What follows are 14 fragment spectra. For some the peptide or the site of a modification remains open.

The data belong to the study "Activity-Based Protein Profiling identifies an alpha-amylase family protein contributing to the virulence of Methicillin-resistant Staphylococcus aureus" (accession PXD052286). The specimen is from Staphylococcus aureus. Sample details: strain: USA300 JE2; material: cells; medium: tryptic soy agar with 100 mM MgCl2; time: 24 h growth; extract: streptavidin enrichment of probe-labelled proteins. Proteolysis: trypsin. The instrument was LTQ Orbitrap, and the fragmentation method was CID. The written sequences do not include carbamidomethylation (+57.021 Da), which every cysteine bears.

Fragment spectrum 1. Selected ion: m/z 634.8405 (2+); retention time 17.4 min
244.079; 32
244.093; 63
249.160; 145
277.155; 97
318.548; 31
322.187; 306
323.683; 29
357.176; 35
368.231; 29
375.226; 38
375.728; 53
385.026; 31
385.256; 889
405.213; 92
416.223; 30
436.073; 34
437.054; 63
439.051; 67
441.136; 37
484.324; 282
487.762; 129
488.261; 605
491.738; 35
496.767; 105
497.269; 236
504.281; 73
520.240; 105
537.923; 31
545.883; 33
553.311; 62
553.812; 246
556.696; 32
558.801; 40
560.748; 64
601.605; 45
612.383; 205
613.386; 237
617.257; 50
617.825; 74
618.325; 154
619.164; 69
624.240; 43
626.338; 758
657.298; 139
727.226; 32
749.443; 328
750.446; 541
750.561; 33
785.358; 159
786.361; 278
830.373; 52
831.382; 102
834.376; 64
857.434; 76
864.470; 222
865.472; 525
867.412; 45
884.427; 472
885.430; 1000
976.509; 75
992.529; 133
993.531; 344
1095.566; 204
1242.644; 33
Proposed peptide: YLQDHQVPIR
How sure: 0.99
Matched intensity: 35%
Source protein: Aconitate hydratase A (acnA, P63433)
Residues: 701-710
Marked peaks:
244.079; 32 ?
244.093; 63 internal QD
249.160; 145 a2
277.155; 97 b2
318.548; 31 ?
322.187; 306 ?
323.683; 29 ?
357.176; 35 internal LQD
368.231; 29 y3-NH3
375.226; 38 y6++
375.728; 53 ?
385.026; 31 ?
385.256; 889 y3
405.213; 92 b3
416.223; 30 ?
436.073; 34 ?
437.054; 63 ?
439.051; 67 ?
441.136; 37 ?
484.324; 282 y4
487.762; 129 y8-H2O++
488.261; 605 ?
491.738; 35 ?
496.767; 105 y8++
497.269; 236 ?
504.281; 73 ?
520.240; 105 b4
537.923; 31 ?
545.883; 33 ?
553.311; 62 y9++
553.812; 246 ?
556.696; 32 ?
558.801; 40 ?
560.748; 64 ?
601.605; 45 ?
612.383; 205 y5
613.386; 237 ?
617.257; 50 ?
617.825; 74 ?
618.325; 154 ?
619.164; 69 ?
624.240; 43 ?
626.338; 758 ?
657.298; 139 b5
727.226; 32 ?
749.443; 328 y6
750.446; 541 ?
750.561; 33 ?
785.358; 159 b6
786.361; 278 ?
830.373; 52 ?
831.382; 102 ?
834.376; 64 ?
857.434; 76 ?
864.470; 222 y7
865.472; 525 ?
867.412; 45 ?
884.427; 472 b7
885.430; 1000 ?
976.509; 75 ?
992.529; 133 y8
993.531; 344 ?
1095.566; 204 ?
1242.644; 33 ?

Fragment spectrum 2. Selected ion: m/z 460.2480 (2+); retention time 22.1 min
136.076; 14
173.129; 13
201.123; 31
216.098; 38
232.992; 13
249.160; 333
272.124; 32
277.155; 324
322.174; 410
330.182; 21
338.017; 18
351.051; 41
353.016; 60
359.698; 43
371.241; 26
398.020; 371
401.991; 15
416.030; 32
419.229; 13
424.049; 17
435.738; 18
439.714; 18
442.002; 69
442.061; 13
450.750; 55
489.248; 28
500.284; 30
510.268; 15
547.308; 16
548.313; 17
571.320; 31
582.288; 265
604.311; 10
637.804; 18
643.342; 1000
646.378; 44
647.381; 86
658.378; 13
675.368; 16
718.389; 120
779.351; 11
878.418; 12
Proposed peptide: no confident match

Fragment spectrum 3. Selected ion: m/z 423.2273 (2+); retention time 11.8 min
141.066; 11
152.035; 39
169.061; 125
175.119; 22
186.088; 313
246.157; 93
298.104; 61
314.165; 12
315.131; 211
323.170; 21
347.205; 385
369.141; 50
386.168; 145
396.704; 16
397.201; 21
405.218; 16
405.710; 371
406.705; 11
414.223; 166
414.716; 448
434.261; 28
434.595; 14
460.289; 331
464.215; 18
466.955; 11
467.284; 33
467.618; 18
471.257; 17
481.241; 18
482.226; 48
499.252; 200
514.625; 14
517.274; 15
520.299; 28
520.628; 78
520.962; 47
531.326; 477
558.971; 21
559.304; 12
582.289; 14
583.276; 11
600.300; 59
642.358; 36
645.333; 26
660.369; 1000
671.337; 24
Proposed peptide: GQEALTAR
How sure: 0.90
Matched intensity: 83%
Marked peaks:
141.066; 11 ?
152.035; 39 ?
169.061; 125 b2-NH3
175.119; 22 y1
186.088; 313 b2
246.157; 93 y2
298.104; 61 b3-NH3
314.165; 12 ?
315.131; 211 b3
323.170; 21 ?
347.205; 385 y3
369.141; 50 b4-NH3
386.168; 145 b4
396.704; 16 ?
397.201; 21 ?
405.218; 16 ?
405.710; 371 ?
406.705; 11 ?
414.223; 166 precursor-H2O++
414.716; 448 precursor-NH3++
434.261; 28 ?
434.595; 14 ?
460.289; 331 y4
464.215; 18 ?
466.955; 11 ?
467.284; 33 ?
467.618; 18 ?
471.257; 17 a5
481.241; 18 b5-H2O
482.226; 48 b5-NH3
499.252; 200 b5
514.625; 14 ?
517.274; 15 ?
520.299; 28 ?
520.628; 78 ?
520.962; 47 ?
531.326; 477 y5
558.971; 21 ?
559.304; 12 ?
582.289; 14 b6-H2O
583.276; 11 b6-NH3
600.300; 59 b6
642.358; 36 y6-H2O
645.333; 26 ?
660.369; 1000 y6
671.337; 24 b7

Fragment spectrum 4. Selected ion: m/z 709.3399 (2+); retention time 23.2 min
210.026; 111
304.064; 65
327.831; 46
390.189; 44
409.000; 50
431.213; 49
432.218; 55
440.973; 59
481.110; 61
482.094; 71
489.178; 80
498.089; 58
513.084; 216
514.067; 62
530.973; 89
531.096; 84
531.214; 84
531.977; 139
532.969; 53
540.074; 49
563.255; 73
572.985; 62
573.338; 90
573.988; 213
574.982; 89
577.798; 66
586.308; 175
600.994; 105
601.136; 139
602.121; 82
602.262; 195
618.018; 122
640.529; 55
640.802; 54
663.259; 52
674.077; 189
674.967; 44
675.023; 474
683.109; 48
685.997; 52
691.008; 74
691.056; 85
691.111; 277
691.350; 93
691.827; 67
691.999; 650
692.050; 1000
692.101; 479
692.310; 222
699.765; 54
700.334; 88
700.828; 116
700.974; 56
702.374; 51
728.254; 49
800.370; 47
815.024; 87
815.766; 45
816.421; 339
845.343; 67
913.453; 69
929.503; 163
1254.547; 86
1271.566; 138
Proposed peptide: DMNQLNENQALK
How sure: 0.99
Matched intensity: 20%
Marked peaks:
210.026; 111 ?
304.064; 65 ?
327.831; 46 ?
390.189; 44 ?
409.000; 50 ?
431.213; 49 ?
432.218; 55 ?
440.973; 59 ?
481.110; 61 ?
482.094; 71 ?
489.178; 80 b4
498.089; 58 ?
513.084; 216 ?
514.067; 62 ?
530.973; 89 ?
531.096; 84 ?
531.214; 84 ?
531.977; 139 ?
532.969; 53 ?
540.074; 49 ?
563.255; 73 ?
572.985; 62 ?
573.338; 90 y5
573.988; 213 ?
574.982; 89 ?
577.798; 66 y10-NH3++
586.308; 175 y10++
600.994; 105 ?
601.136; 139 ?
602.121; 82 ?
602.262; 195 b5
618.018; 122 ?
640.529; 55 ?
640.802; 54 ?
663.259; 52 ?
674.077; 189 ?
674.967; 44 ?
675.023; 474 ?
683.109; 48 ?
685.997; 52 ?
691.008; 74 ?
691.056; 85 ?
691.111; 277 ?
691.350; 93 ?
691.827; 67 ?
691.999; 650 ?
692.050; 1000 ?
692.101; 479 ?
692.310; 222 ?
699.765; 54 ?
700.334; 88 precursor-H2O++
700.828; 116 precursor-NH3++
700.974; 56 ?
702.374; 51 y6
728.254; 49 ?
800.370; 47 ?
815.024; 87 ?
815.766; 45 ?
816.421; 339 y7
845.343; 67 b7
913.453; 69 ?
929.503; 163 y8
1254.547; 86 b11-NH3
1271.566; 138 b11

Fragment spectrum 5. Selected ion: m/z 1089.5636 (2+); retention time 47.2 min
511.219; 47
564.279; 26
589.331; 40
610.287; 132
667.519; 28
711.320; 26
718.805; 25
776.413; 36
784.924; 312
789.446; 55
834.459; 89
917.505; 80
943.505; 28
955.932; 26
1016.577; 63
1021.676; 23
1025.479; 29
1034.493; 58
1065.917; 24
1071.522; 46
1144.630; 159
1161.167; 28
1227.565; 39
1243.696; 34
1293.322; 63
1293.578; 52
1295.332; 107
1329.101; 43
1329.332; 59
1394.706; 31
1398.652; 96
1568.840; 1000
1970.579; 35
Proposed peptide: TDFFVPNNVQVQSLTEAIR
How sure: 0.90
Matched intensity: 72%
Marked peaks:
511.219; 47 b4
564.279; 26 ?
589.331; 40 y5
610.287; 132 b5
667.519; 28 ?
711.320; 26 ?
718.805; 25 ?
776.413; 36 y14-NH3++
784.924; 312 y14++
789.446; 55 y7
834.459; 89 y15++
917.505; 80 y8
943.505; 28 ?
955.932; 26 ?
1016.577; 63 y9
1021.676; 23 ?
1025.479; 29 ?
1034.493; 58 b9
1065.917; 24 ?
1071.522; 46 ?
1144.630; 159 y10
1161.167; 28 ?
1227.565; 39 ?
1243.696; 34 y11
1293.322; 63 ?
1293.578; 52 ?
1295.332; 107 ?
1329.101; 43 ?
1329.332; 59 ?
1394.706; 31 ?
1398.652; 96 ?
1568.840; 1000 y14
1970.579; 35 ?

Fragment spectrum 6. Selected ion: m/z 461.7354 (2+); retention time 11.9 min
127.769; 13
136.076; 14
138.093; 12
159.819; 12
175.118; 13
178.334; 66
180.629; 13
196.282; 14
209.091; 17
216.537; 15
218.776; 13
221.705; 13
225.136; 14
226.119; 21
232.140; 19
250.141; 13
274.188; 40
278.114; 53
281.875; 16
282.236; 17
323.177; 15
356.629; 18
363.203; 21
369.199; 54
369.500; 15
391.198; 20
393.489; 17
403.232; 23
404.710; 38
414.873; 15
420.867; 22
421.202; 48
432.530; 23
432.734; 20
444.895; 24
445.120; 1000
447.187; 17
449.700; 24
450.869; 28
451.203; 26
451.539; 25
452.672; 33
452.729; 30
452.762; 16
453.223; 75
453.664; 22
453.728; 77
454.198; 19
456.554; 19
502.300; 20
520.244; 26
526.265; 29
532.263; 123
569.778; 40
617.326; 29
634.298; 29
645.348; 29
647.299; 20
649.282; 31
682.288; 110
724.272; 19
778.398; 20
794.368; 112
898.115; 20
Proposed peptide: KFEDEVR
How sure: 0.75
Could also be: KFDEEVR (0.15)
These differ by one swap of neighbours.
Marked peaks (first sequence):
127.769; 13 ?
136.076; 14 ?
138.093; 12 ?
159.819; 12 ?
175.118; 13 y1
178.334; 66 ?
180.629; 13 ?
196.282; 14 ?
209.091; 17 ?
216.537; 15 ?
218.776; 13 ?
221.705; 13 ?
225.136; 14 ?
226.119; 21 ?
232.140; 19 ?
250.141; 13 ?
274.188; 40 y2
278.114; 53 ?
281.875; 16 ?
282.236; 17 ?
323.177; 15 ?
356.629; 18 ?
363.203; 21 ?
369.199; 54 ?
369.500; 15 ?
391.198; 20 ?
393.489; 17 ?
403.232; 23 y3
404.710; 38 ?
414.873; 15 ?
420.867; 22 ?
421.202; 48 ?
432.530; 23 ?
432.734; 20 ?
444.895; 24 ?
445.120; 1000 ?
447.187; 17 ?
449.700; 24 ?
450.869; 28 ?
451.203; 26 ?
451.539; 25 ?
452.672; 33 ?
452.729; 30 precursor-H2O++
452.762; 16 ?
453.223; 75 precursor-NH3++
453.664; 22 ?
453.728; 77 precursor-NH3++ isotope
454.198; 19 ?
456.554; 19 ?
502.300; 20 ?
520.244; 26 b4
526.265; 29 ?
532.263; 123 ?
569.778; 40 ?
617.326; 29 ?
634.298; 29 ?
645.348; 29 ?
647.299; 20 y5
649.282; 31 b5
682.288; 110 ?
724.272; 19 ?
778.398; 20 ?
794.368; 112 y6
898.115; 20 ?

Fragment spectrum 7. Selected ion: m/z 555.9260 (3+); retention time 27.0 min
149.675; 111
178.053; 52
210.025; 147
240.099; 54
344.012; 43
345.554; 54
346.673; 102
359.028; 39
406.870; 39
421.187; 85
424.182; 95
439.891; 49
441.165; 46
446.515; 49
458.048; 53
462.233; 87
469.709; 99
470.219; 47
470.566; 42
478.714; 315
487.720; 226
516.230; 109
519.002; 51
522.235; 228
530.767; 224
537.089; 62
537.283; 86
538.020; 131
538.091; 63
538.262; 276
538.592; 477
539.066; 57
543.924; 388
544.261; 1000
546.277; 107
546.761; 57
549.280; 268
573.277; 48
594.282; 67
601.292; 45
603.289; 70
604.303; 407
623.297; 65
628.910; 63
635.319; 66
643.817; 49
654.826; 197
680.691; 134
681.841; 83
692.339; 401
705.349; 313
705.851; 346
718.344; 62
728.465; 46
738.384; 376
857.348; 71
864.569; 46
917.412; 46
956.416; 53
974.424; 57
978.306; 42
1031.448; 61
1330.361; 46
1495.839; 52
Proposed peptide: EAEETLDSVGITCNK
How sure: 0.90
Matched intensity: 18%
Source protein: Serine hydroxymethyltransferase (glyA, P66803)
Residues: 327-341
Marked peaks:
149.675; 111 ?
178.053; 52 ?
210.025; 147 ?
240.099; 54 ?
344.012; 43 ?
345.554; 54 ?
346.673; 102 y6++
359.028; 39 ?
406.870; 39 ?
421.187; 85 y3
424.182; 95 ?
439.891; 49 ?
441.165; 46 b4-H2O
446.515; 49 ?
458.048; 53 ?
462.233; 87 ?
469.709; 99 ?
470.219; 47 ?
470.566; 42 ?
478.714; 315 ?
487.720; 226 ?
516.230; 109 ?
519.002; 51 ?
522.235; 228 y4
530.767; 224 ?
537.089; 62 ?
537.283; 86 ?
538.020; 131 ?
538.091; 63 ?
538.262; 276 ?
538.592; 477 ?
539.066; 57 ?
543.924; 388 ?
544.261; 1000 ?
546.277; 107 ?
546.761; 57 ?
549.280; 268 ?
573.277; 48 ?
594.282; 67 ?
601.292; 45 ?
603.289; 70 ?
604.303; 407 y11++
623.297; 65 ?
628.910; 63 ?
635.319; 66 y5
643.817; 49 ?
654.826; 197 ?
680.691; 134 ?
681.841; 83 ?
692.339; 401 y6
705.349; 313 ?
705.851; 346 ?
718.344; 62 ?
728.465; 46 ?
738.384; 376 ?
857.348; 71 b8-H2O
864.569; 46 ?
917.412; 46 ?
956.416; 53 b9-H2O
974.424; 57 b9
978.306; 42 ?
1031.448; 61 b10
1330.361; 46 ?
1495.839; 52 ?

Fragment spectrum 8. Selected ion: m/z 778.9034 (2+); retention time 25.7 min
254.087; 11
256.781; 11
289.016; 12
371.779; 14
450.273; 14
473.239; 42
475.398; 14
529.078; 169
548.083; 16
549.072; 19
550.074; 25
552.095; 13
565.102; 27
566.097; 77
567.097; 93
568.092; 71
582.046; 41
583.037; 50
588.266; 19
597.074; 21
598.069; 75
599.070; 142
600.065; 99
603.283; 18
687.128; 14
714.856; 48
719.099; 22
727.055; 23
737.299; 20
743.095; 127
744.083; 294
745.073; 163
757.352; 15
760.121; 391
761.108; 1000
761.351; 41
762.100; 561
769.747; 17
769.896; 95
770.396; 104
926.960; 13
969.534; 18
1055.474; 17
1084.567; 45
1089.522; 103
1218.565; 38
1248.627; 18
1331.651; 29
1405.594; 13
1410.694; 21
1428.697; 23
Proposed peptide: KPLEPQYIDYYK
How sure: 0.90
Matched intensity: 14%
Source protein: Oxygen-dependent choline dehydrogenase (betA, P60336)
Residues: 540-551
Marked peaks:
254.087; 11 ?
256.781; 11 ?
289.016; 12 ?
371.779; 14 ?
450.273; 14 b4-H2O
473.239; 42 y3
475.398; 14 ?
529.078; 169 ?
548.083; 16 ?
549.072; 19 ?
550.074; 25 ?
552.095; 13 ?
565.102; 27 ?
566.097; 77 ?
567.097; 93 ?
568.092; 71 ?
582.046; 41 ?
583.037; 50 ?
588.266; 19 y4
597.074; 21 ?
598.069; 75 ?
599.070; 142 ?
600.065; 99 ?
603.283; 18 ?
687.128; 14 ?
714.856; 48 y11++
719.099; 22 ?
727.055; 23 ?
737.299; 20 ?
743.095; 127 ?
744.083; 294 ?
745.073; 163 ?
757.352; 15 ?
760.121; 391 ?
761.108; 1000 ?
761.351; 41 ?
762.100; 561 ?
769.747; 17 ?
769.896; 95 precursor-H2O++
770.396; 104 precursor-NH3++
926.960; 13 ?
969.534; 18 b8
1055.474; 17 ?
1084.567; 45 b9
1089.522; 103 y8
1218.565; 38 y9
1248.627; 18 ?
1331.651; 29 y10
1405.594; 13 ?
1410.694; 21 b11
1428.697; 23 y11

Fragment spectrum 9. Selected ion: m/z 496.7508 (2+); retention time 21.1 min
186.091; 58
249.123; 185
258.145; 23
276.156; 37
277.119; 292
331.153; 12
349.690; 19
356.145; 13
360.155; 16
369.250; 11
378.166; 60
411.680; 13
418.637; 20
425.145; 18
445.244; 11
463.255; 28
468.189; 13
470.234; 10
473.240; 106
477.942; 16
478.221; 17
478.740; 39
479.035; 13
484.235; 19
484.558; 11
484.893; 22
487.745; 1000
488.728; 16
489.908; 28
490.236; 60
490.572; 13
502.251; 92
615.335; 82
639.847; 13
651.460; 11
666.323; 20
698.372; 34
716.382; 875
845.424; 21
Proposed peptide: FETLPEEK
How sure: 0.99
Matched intensity: 85%
Marked peaks:
186.091; 58 ?
249.123; 185 a2
258.145; 23 y2-H2O
276.156; 37 y2
277.119; 292 b2
331.153; 12 ?
349.690; 19 y6-H2O++
356.145; 13 internal PEE
360.155; 16 b3-H2O
369.250; 11 ?
378.166; 60 b3
411.680; 13 ?
418.637; 20 ?
425.145; 18 ?
445.244; 11 ?
463.255; 28 ?
468.189; 13 ?
470.234; 10 ?
473.240; 106 b4-H2O
477.942; 16 ?
478.221; 17 ?
478.740; 39 ?
479.035; 13 ?
484.235; 19 ?
484.558; 11 ?
484.893; 22 ?
487.745; 1000 precursor-H2O++
488.728; 16 ?
489.908; 28 ?
490.236; 60 ?
490.572; 13 ?
502.251; 92 y4
615.335; 82 y5
639.847; 13 ?
651.460; 11 ?
666.323; 20 ?
698.372; 34 y6-H2O
716.382; 875 y6
845.424; 21 y7

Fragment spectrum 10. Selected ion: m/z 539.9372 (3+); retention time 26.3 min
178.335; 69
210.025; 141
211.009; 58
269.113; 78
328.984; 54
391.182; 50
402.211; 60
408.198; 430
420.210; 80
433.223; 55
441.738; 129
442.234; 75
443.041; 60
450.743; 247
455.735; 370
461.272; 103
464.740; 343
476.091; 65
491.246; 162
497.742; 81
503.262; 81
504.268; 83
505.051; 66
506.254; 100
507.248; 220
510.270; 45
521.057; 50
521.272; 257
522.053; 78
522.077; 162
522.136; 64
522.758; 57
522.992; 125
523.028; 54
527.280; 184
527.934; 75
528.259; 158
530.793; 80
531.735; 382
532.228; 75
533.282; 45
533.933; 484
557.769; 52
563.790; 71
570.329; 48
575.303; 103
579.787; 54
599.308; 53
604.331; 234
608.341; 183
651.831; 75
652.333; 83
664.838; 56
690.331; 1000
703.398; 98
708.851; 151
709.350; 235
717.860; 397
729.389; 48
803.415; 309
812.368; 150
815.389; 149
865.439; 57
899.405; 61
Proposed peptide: DKEINNTIDAIEDK
How sure: 0.90
Matched intensity: 37%
Marked peaks:
178.335; 69 ?
210.025; 141 ?
211.009; 58 ?
269.113; 78 ?
328.984; 54 ?
391.182; 50 y3
402.211; 60 y7++
408.198; 430 b7++
420.210; 80 ?
433.223; 55 ?
441.738; 129 ?
442.234; 75 ?
443.041; 60 ?
450.743; 247 ?
455.735; 370 b8-H2O++
461.272; 103 ?
464.740; 343 b8++
476.091; 65 ?
491.246; 162 ?
497.742; 81 ?
503.262; 81 ?
504.268; 83 y4
505.051; 66 ?
506.254; 100 ?
507.248; 220 ?
510.270; 45 ?
521.057; 50 ?
521.272; 257 ?
522.053; 78 ?
522.077; 162 ?
522.136; 64 ?
522.758; 57 ?
522.992; 125 ?
523.028; 54 ?
527.280; 184 ?
527.934; 75 ?
528.259; 158 ?
530.793; 80 ?
531.735; 382 ?
532.228; 75 ?
533.282; 45 ?
533.933; 484 precursor-H2O+++
557.769; 52 b10++
563.790; 71 ?
570.329; 48 ?
575.303; 103 y5
579.787; 54 ?
599.308; 53 ?
604.331; 234 ?
608.341; 183 ?
651.831; 75 ?
652.333; 83 ?
664.838; 56 ?
690.331; 1000 y6
703.398; 98 ?
708.851; 151 ?
709.350; 235 ?
717.860; 397 ?
729.389; 48 ?
803.415; 309 y7
812.368; 150 ?
815.389; 149 b7
865.439; 57 ?
899.405; 61 ?

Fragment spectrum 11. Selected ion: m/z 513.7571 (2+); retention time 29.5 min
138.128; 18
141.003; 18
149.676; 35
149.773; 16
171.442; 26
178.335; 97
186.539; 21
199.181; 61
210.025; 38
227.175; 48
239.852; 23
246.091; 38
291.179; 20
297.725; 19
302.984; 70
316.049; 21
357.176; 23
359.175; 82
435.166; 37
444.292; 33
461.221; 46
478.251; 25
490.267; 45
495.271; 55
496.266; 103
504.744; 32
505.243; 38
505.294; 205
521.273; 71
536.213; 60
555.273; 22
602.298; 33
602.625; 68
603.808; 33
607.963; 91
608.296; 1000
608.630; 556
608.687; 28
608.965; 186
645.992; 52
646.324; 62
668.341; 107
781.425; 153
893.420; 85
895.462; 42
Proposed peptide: MNLFYNPK
How sure: 0.90
Matched intensity: 13%
Marked peaks:
138.128; 18 ?
141.003; 18 ?
149.676; 35 ?
149.773; 16 ?
171.442; 26 ?
178.335; 97 ?
186.539; 21 ?
199.181; 61 ?
210.025; 38 ?
227.175; 48 ?
239.852; 23 ?
246.091; 38 b2
291.179; 20 ?
297.725; 19 ?
302.984; 70 ?
316.049; 21 ?
357.176; 23 ?
359.175; 82 b3
435.166; 37 ?
444.292; 33 ?
461.221; 46 ?
478.251; 25 ?
490.267; 45 ?
495.271; 55 ?
496.266; 103 ?
504.744; 32 ?
505.243; 38 precursor-NH3++
505.294; 205 ?
521.273; 71 y4
536.213; 60 ?
555.273; 22 ?
602.298; 33 ?
602.625; 68 ?
603.808; 33 ?
607.963; 91 ?
608.296; 1000 ?
608.630; 556 ?
608.687; 28 ?
608.965; 186 ?
645.992; 52 ?
646.324; 62 ?
668.341; 107 y5
781.425; 153 y6
893.420; 85 ?
895.462; 42 y7

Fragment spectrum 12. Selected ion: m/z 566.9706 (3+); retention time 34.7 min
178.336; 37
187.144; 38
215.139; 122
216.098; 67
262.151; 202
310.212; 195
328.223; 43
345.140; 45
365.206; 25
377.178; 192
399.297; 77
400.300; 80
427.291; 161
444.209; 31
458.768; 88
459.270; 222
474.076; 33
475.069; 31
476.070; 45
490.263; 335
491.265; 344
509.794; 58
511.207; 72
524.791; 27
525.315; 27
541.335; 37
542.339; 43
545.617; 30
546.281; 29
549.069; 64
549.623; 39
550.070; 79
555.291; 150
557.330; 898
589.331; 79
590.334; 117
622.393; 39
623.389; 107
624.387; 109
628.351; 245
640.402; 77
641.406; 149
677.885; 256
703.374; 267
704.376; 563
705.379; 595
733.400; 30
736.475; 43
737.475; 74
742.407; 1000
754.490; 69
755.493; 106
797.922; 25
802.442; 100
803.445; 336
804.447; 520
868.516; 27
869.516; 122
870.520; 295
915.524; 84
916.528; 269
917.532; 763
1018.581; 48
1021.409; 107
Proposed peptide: SQEVIQVWHAVGAFK
How sure: 0.90
Matched intensity: 16%
Marked peaks:
178.336; 37 ?
187.144; 38 ?
215.139; 122 ?
216.098; 67 b2
262.151; 202 ?
310.212; 195 ?
328.223; 43 ?
345.140; 45 b3
365.206; 25 y7++
377.178; 192 ?
399.297; 77 ?
400.300; 80 ?
427.291; 161 ?
444.209; 31 b4
458.768; 88 ?
459.270; 222 ?
474.076; 33 ?
475.069; 31 ?
476.070; 45 ?
490.263; 335 ?
491.265; 344 ?
509.794; 58 ?
511.207; 72 ?
524.791; 27 ?
525.315; 27 ?
541.335; 37 ?
542.339; 43 ?
545.617; 30 ?
546.281; 29 ?
549.069; 64 ?
549.623; 39 ?
550.070; 79 ?
555.291; 150 ?
557.330; 898 ?
589.331; 79 ?
590.334; 117 ?
622.393; 39 ?
623.389; 107 ?
624.387; 109 ?
628.351; 245 y11++
640.402; 77 ?
641.406; 149 ?
677.885; 256 y12++
703.374; 267 ?
704.376; 563 ?
705.379; 595 ?
733.400; 30 y13-H2O++
736.475; 43 ?
737.475; 74 ?
742.407; 1000 y13++
754.490; 69 ?
755.493; 106 ?
797.922; 25 y14-NH3++
802.442; 100 ?
803.445; 336 ?
804.447; 520 ?
868.516; 27 ?
869.516; 122 ?
870.520; 295 ?
915.524; 84 ?
916.528; 269 ?
917.532; 763 ?
1018.581; 48 ?
1021.409; 107 ?

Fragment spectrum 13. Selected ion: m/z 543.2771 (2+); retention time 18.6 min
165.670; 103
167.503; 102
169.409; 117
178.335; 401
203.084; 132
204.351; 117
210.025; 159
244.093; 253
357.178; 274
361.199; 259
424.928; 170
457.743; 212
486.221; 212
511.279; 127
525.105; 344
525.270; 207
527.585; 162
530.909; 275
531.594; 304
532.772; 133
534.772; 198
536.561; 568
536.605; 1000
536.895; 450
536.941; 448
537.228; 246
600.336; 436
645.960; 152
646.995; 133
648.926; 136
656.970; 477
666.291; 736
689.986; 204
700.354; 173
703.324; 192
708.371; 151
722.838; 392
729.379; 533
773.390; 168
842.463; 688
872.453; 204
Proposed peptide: NEIEPNLEK
How sure: 0.90
Matched intensity: 20%
Source protein: Ketol-acid reductoisomerase (NADP(+)) (ilvC, P65151)
Residues: 91-99
Marked peaks:
165.670; 103 ?
167.503; 102 ?
169.409; 117 ?
178.335; 401 ?
203.084; 132 ?
204.351; 117 ?
210.025; 159 ?
244.093; 253 b2
357.178; 274 b3
361.199; 259 ?
424.928; 170 ?
457.743; 212 ?
486.221; 212 b4
511.279; 127 ?
525.105; 344 ?
525.270; 207 ?
527.585; 162 ?
530.909; 275 ?
531.594; 304 ?
532.772; 133 ?
534.772; 198 ?
536.561; 568 ?
536.605; 1000 ?
536.895; 450 ?
536.941; 448 ?
537.228; 246 ?
600.336; 436 y5
645.960; 152 ?
646.995; 133 ?
648.926; 136 ?
656.970; 477 ?
666.291; 736 ?
689.986; 204 ?
700.354; 173 ?
703.324; 192 ?
708.371; 151 ?
722.838; 392 ?
729.379; 533 y6
773.390; 168 ?
842.463; 688 y7
872.453; 204 ?

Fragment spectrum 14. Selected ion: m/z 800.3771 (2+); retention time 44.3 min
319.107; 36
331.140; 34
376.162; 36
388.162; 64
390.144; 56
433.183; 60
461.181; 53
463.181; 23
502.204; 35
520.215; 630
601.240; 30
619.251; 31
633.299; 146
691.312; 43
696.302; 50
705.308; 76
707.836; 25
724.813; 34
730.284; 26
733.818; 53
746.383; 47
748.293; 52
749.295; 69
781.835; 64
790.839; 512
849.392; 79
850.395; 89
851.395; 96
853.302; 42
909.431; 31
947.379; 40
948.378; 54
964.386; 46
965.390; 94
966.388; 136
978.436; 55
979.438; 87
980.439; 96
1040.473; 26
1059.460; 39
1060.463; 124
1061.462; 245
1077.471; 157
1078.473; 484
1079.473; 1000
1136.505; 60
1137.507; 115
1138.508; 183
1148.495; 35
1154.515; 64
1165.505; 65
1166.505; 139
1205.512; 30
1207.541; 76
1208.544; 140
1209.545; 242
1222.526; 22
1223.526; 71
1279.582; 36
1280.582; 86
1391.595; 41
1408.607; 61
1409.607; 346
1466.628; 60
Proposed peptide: GQFINMDYLDDIR
How sure: 0.90
Matched intensity: 4%
Source protein: Elongation factor 4 (lepA, P65271)
Residues: 436-448
Marked peaks:
319.107; 36 ?
331.140; 34 ?
376.162; 36 ?
388.162; 64 ?
390.144; 56 ?
433.183; 60 ?
461.181; 53 ?
463.181; 23 ?
502.204; 35 ?
520.215; 630 ?
601.240; 30 ?
619.251; 31 ?
633.299; 146 ?
691.312; 43 ?
696.302; 50 ?
705.308; 76 ?
707.836; 25 y11++
724.813; 34 ?
730.284; 26 ?
733.818; 53 ?
746.383; 47 ?
748.293; 52 ?
749.295; 69 ?
781.835; 64 ?
790.839; 512 ?
849.392; 79 ?
850.395; 89 ?
851.395; 96 ?
853.302; 42 ?
909.431; 31 y7
947.379; 40 ?
948.378; 54 ?
964.386; 46 ?
965.390; 94 ?
966.388; 136 ?
978.436; 55 ?
979.438; 87 ?
980.439; 96 ?
1040.473; 26 y8
1059.460; 39 ?
1060.463; 124 ?
1061.462; 245 ?
1077.471; 157 ?
1078.473; 484 ?
1079.473; 1000 ?
1136.505; 60 y9-H2O
1137.507; 115 ?
1138.508; 183 ?
1148.495; 35 ?
1154.515; 64 y9
1165.505; 65 ?
1166.505; 139 ?
1205.512; 30 ?
1207.541; 76 ?
1208.544; 140 ?
1209.545; 242 ?
1222.526; 22 ?
1223.526; 71 ?
1279.582; 36 ?
1280.582; 86 ?
1391.595; 41 ?
1408.607; 61 b12-NH3
1409.607; 346 ?
1466.628; 60 ?